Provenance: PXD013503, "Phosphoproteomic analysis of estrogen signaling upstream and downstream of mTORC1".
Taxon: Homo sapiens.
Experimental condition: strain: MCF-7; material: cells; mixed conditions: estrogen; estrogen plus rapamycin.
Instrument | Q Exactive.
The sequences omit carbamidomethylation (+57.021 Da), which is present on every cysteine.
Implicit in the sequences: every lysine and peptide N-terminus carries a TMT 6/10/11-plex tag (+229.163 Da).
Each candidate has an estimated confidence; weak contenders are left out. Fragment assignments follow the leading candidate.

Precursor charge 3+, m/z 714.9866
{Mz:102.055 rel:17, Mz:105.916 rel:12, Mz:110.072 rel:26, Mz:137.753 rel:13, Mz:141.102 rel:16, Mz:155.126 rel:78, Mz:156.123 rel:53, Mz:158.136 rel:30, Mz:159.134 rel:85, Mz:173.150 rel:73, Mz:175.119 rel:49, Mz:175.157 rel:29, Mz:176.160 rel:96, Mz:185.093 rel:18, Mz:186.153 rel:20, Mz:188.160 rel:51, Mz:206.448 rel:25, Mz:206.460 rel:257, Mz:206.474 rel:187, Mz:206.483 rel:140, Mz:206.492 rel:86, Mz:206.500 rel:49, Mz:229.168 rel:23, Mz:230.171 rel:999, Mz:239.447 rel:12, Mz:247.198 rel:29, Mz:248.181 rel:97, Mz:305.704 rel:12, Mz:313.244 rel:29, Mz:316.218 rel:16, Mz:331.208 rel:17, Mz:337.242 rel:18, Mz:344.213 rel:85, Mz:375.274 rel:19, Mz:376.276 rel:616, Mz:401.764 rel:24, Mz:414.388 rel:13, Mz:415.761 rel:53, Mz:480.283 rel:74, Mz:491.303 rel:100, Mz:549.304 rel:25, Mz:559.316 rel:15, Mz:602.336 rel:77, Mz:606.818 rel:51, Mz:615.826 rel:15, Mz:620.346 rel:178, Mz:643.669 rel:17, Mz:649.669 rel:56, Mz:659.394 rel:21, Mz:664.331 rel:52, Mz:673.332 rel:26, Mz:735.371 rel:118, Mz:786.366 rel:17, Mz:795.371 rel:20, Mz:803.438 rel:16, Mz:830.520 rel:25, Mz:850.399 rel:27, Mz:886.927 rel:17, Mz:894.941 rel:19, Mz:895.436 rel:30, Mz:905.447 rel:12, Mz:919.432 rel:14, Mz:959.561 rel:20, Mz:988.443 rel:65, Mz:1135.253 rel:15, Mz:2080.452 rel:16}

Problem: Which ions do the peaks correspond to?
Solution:
102.055 → immonium E
230.171 → whole tag
316.218 → a1
344.213 → b1
376.276 → y1
415.761 → b3++
480.283 → b4++
491.303 → y2
602.336 → y3-H2O
620.346 → y3
735.371 → y4
830.520 → b3
850.399 → y5
959.561 → b4

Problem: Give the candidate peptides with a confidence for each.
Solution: NKEES(ph)S(ph)DDEDK (confident, 99%)

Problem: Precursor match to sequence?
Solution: Expected m/z 714.9865; deviation +0.2 ppm.

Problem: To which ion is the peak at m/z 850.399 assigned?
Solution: m/z 850.399 is identified as y5, representing the last 5 residues (DDEDK), charge 1+.

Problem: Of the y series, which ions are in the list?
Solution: y1, y2, y3, y4 and y5.